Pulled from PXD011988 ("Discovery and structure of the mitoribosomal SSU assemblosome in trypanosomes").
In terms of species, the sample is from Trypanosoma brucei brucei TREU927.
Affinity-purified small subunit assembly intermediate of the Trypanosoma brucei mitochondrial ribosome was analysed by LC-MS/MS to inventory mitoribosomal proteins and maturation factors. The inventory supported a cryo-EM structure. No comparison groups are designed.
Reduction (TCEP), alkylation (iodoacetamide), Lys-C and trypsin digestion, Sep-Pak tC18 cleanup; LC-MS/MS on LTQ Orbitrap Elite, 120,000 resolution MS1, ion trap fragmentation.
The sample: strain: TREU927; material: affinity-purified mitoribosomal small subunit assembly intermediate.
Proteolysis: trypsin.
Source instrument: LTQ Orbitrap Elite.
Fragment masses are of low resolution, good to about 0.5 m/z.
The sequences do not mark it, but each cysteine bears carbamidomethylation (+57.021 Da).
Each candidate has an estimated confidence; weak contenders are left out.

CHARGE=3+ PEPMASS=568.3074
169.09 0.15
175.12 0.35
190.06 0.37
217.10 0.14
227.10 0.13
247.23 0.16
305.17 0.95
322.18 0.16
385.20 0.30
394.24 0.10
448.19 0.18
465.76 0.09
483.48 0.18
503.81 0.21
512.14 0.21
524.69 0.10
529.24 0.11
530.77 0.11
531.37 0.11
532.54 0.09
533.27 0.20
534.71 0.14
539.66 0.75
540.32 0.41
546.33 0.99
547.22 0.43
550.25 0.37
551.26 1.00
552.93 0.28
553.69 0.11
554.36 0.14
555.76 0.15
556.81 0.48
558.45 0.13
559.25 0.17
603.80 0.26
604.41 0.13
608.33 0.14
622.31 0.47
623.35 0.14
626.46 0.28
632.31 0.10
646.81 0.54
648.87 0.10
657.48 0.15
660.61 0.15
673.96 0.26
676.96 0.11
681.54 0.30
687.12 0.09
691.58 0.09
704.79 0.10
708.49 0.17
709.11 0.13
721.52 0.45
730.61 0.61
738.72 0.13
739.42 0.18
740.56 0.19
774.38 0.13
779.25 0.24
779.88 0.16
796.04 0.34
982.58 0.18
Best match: LLDPLEGPFVFDNVK
Conf.: 0.90
Modifications: none
Molecular formula: C81H123N17O23
Calculated monoisotopic mass: 1701.8978 Da
Cleavages seen: 6 of 14
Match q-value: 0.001
Taxon: Trypanosoma brucei
Precursor neutral mass: 1701.900 Da
Identified fragments:
- y5, 622.31
- y6, 721.52
- b6 or y12 2+, 681.54
- b14 2+, 779.25
- y9 2+, 512.14
- b9, 982.58
- y8 2+, 483.48
- y5 isotope, 623.35
- b2, 227.10
- y5-H2O, 604.41